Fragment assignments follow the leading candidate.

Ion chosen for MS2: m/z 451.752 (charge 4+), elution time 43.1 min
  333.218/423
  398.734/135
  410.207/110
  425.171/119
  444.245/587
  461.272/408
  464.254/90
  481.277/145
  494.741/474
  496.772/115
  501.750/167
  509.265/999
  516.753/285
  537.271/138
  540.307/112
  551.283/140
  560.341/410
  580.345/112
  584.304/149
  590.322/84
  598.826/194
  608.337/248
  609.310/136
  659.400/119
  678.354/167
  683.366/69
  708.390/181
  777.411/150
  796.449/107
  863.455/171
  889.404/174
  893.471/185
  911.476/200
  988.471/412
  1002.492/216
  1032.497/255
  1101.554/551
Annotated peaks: [(333.22, "y3"), (444.25, "y4-NH3"), (461.27, "y4"), (481.28, "a5"), (496.77, "y9-H2O²⁺"), (509.27, "b5"), (560.34, "y5"), (580.35, "a6"), (590.32, "b6-H2O"), (598.83, "y11²⁺"), (608.34, "b6"), (659.40, "y6"), (678.35, "b7-NH3"), (777.41, "b8-NH3"), (893.47, "y8-H2O"), (911.48, "y8"), (1032.50, "b10")]
Proposed sequence: VPTPNVSVVDLVVQVSK with an aluminium ion in place of three protons (+23.958 Da); the site is not settled
Confidence in the match: 90%
Runners-up: none
Observed mass: 1802.979 Da

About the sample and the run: The specimen is from Arabidopsis thaliana. Conditions of this sample: strain: Col-0; time: 2.5 weeks growth; medium: soil, 16 hour photoperiod. Enzyme used for proteolysis: trypsin. Measurements were performed with Q Exactive as the instrument.